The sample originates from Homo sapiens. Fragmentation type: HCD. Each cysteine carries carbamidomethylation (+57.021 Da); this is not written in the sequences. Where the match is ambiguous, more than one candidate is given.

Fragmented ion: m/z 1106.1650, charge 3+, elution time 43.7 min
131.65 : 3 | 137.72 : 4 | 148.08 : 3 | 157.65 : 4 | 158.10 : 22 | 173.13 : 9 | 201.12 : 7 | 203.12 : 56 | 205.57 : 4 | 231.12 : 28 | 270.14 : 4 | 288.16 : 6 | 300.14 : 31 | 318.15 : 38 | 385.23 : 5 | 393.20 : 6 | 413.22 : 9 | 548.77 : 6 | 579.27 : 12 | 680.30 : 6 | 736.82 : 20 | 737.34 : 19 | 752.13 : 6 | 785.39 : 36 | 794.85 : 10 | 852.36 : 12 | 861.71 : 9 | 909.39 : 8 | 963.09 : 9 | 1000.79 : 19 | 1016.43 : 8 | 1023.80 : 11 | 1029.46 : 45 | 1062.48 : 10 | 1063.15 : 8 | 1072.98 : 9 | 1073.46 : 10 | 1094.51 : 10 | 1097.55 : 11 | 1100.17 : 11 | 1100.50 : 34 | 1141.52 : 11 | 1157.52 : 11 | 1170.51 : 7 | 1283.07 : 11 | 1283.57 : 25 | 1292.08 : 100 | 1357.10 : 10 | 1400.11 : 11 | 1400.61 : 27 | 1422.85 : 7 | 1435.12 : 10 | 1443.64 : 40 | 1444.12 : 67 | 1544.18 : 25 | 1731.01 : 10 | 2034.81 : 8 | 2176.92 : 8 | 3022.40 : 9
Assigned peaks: internal SI-CO = 173.13, internal SI = 201.12, a2 = 203.12, b2 = 231.12, internal SIS = 288.16, b3-H2O = 300.14, b3 = 318.15, y6++ = 393.20, b4-H2O = 413.22, y9++ = 579.27, y11++ = 680.30, y12++ = 736.82, y6 = 785.39, y15++ = 909.39, y17++ = 1016.43, y8 = 1029.46, y28+++ = 1062.48, y18++ = 1072.98, precursor-H2O+++ = 1100.17, precursor-NH3+++ = 1100.50, y19++ = 1141.52, y9 = 1157.52, y22-H2O++ = 1283.07, y22-NH3++ = 1283.57, y22++ = 1292.08, y24++ = 1400.11, y24++ isotope = 1400.61, y25-NH3++ = 1435.12, y25++ = 1443.64
Candidate: MVSISSEPFGHLVDDDDISDQEDHRSEEK (90%)
Modified residues: none | Taxon: Homo sapiens | Stretches of unproven order: S6-E7, P8-G10, V13-D14, S19-D20, E22-D23, H24-K29